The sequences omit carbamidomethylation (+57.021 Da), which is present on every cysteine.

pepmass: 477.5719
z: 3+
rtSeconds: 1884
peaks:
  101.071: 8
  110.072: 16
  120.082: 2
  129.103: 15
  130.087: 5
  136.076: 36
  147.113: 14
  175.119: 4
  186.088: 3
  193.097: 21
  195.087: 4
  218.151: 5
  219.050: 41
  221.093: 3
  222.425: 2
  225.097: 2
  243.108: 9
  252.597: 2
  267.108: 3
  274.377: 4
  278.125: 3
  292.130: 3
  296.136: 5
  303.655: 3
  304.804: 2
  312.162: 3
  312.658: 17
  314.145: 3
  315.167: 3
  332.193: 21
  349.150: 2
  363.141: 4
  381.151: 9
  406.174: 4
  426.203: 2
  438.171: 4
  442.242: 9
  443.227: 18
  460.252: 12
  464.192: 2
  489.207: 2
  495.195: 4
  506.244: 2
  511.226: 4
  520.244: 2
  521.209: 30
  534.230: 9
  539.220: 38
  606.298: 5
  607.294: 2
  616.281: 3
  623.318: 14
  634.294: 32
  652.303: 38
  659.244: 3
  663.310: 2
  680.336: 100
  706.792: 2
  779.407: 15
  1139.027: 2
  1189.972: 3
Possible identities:
1) NEHGTIVGYQNAK [almost certain, 99%]
Formula: C61H95N19O21; Cleavages seen: 10 of 12; Observed mass: 1429.694 Da
Peaks accounted for: imm(Q) (101.07), imm(H) (110.07), y1-H2O (129.10), y1-NH3 (130.09), imm(Y) (136.08), y1 (147.11), int. NA (186.09), int. GY-CO (193.10), int. HG (195.09), y2 (218.15), int. GY (221.09), int. QN (243.11), int. EH (267.11), int. HGT-H2O (278.13), int. YQ (292.13), int. HGT (296.14), y5++ (312.16), int. QNA (314.15), y3-NH3 (315.17), y3 (332.19), int. GYQ (349.15), b3-H2O (363.14), b3 (381.15), int. YQN (406.17), b4 (438.17), y4-H2O (442.24), y4-NH3 (443.23), y4 (460.25), a5 (511.23), b5-H2O (521.21), b5 (539.22), y5 (623.32), b6-H2O (634.29), b6 (652.30), y6-NH3 (663.31), y6 (680.34), y7 (779.41)

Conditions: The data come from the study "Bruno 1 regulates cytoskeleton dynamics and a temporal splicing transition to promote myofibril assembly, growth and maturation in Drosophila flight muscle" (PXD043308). The specimen is from Drosophila melanogaster. Recorded for this sample: material: flight muscle. Cleaved with trypsin. How were the spectra acquired? On Q Exactive HF, using HCD.